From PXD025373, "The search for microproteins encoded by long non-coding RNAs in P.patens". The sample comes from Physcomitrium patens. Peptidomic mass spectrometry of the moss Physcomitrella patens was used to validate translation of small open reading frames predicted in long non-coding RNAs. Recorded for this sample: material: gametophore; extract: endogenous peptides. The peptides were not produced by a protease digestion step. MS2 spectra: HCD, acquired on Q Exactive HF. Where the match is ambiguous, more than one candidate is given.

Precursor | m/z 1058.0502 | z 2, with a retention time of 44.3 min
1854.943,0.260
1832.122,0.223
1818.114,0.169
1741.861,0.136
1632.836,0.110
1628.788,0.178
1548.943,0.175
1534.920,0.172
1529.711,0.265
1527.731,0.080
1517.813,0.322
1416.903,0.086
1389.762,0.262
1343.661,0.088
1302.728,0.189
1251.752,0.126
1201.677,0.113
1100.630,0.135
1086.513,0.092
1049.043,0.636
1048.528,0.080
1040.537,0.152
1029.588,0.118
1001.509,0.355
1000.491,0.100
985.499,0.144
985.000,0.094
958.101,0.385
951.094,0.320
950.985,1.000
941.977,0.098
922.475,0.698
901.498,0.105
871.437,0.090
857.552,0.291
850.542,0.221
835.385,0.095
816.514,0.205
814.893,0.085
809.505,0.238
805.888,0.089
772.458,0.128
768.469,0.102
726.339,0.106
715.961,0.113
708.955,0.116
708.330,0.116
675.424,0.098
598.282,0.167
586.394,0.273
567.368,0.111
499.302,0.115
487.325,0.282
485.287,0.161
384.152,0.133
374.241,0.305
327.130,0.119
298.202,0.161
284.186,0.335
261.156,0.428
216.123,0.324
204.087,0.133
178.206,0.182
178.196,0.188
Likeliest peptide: LTGPGGDGASTTAKEADVLLNK (0.99)
Modifications: none; Chemical formula: C89H151N25O34; Calculated monoisotopic mass: 2114.0855 Da; Mass error: +0.2 ppm; Explained intensity: 59%; Bond coverage: 17 of 21; Taxon: Physcomitrium patens
Annotation: 950.99 y20++, 922.48 y19++, 1049.04 p-H2O++, 261.16 y2+, 1001.51 y21++, 1517.81 y15+, 374.24 y3+, 487.33 y4+, 586.39 y5+, 1529.71 b17+, 1389.76 y13+, 1854.94 b20+, 1302.73 y12+, 1628.79 b18+, 598.28 b7+, 985.50 b21++ isotope, 1741.86 b19+, 1100.63 y10+, 384.15 int. PGGDG, 772.46 y7+, 327.13 int. PGGD, 1029.59 y9+, 708.33 b9-H2O+, 1201.68 y11+, 1632.84 y16+, 726.34 b9+, 901.50 y8+, 941.98 y20-H2O++, 985.00 b21++, 1086.51 b13+, 871.44 b19++, 805.89 b18-H2O++, 1343.66 b15+, 814.89 b18++